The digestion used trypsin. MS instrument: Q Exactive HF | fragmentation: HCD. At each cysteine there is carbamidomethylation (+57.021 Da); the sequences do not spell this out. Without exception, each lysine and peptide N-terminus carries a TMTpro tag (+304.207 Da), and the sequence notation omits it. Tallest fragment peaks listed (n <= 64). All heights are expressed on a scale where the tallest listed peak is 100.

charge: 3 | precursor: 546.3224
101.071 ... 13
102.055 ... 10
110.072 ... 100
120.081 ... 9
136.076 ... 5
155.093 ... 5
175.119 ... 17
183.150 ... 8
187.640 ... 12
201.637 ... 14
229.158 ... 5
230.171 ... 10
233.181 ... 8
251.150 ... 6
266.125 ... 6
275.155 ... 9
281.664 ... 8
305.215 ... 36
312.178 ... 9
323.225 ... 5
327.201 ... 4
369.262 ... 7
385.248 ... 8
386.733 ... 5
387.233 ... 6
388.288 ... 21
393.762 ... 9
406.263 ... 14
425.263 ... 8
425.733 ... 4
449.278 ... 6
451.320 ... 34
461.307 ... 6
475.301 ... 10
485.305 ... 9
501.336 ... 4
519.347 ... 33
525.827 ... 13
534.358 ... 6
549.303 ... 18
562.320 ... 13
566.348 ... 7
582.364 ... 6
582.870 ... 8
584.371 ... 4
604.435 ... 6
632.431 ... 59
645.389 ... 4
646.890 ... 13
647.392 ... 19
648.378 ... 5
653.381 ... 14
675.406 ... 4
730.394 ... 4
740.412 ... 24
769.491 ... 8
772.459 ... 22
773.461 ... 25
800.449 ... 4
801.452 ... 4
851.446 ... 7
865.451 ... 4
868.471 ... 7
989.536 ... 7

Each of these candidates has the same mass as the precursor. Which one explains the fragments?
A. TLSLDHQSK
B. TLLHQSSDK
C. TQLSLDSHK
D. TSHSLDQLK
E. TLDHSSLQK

B
Series b and y, matched ions: 3 for A, 11 for B, 3 for C, 2 for D and 3 for E.

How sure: 0.99
Fragment matches: 451.320 -> y1 | 566.348 -> y2 | 653.381 -> y3 | 740.412 -> y4 | 868.471 -> y5 | 406.263 -> b1 | 519.347 -> b2 | 632.431 -> b3 | 769.491 -> b4 | 385.248 -> b4^2+ | 449.278 -> b5^2+ | 851.446 -> y5-NH3 | 425.733 -> y5-H2O^2+ | 501.336 -> b2-H2O | 604.435 -> a3 | 251.150 -> internal-LH | 266.125 -> internal-HQ | 101.071 -> imm Q | 110.072 -> imm H | 305.215 -> intact tag